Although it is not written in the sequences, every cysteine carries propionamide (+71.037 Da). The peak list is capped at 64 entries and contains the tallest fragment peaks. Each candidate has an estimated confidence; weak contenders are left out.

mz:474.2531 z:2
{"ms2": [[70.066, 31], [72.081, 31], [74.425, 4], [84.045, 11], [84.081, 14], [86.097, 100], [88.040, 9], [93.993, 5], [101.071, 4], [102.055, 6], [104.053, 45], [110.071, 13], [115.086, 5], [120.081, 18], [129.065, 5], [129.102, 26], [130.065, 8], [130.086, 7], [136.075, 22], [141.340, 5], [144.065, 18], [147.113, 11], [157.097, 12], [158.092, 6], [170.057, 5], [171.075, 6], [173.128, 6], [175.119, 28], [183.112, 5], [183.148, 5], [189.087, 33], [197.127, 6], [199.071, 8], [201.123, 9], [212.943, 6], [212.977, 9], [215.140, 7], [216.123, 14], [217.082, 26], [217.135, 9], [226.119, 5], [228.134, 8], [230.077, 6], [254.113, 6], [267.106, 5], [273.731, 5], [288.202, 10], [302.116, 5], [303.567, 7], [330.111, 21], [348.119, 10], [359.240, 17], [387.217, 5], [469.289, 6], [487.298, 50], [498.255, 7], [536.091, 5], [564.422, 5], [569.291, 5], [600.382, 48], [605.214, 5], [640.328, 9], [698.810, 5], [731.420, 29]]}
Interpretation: DTMLQALR, 99%
Modifications: none; Formula: C39H70N12O13S; Calculated mass: 946.4906 Da; Error: +1.1 ppm; Explained intensity: 52%; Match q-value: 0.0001; Order taken from the database: D1-T2
Peak labels:
84.05 → imm. Q-17
86.10 → imm. L/I
88.04 → a1
101.07 → imm. Q
104.05 → imm. M
158.09 → y1-17
175.12 → y1
189.09 → a2
199.07 → b2-18
217.08 → b2
288.20 → y2
330.11 → b3-18
348.12 → b3
359.24 → y3
469.29 → y4-18
487.30 → y4
600.38 → y5
731.42 → y6

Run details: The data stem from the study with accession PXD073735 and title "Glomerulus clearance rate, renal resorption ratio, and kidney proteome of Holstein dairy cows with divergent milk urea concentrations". Sample origin: Bos taurus. Sample conditions: strain: German Holstein; material: kidney cortex and medulla; medium: total mixed ration, 15% crude protein. For digestion, trypsin was used. Which instrument? Q Exactive HF.